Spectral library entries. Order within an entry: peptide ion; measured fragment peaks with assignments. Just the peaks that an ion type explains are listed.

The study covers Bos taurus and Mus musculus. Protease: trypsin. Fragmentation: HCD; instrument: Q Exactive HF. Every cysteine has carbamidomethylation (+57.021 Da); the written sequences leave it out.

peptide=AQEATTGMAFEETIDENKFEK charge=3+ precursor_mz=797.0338
183.075	76	b2-NH3+
200.103	100	b2+
201.085	19	EA internal
260.105	17	GMA internal
290.115	20	TGM internal
312.120	22	b3-NH3+
329.144	43	b3+
423.225	26	y3+
551.318	59	y4+
665.360	24	y5+
794.400	21	y6+
909.428	48	y7+
990.423	19	b10-H2O+
1022.511	30	y8+
1123.553	43	y9+
1381.644	61	y11+
1528.698	42	y12+
1599.761	40	y13+
ID confidence: 0.99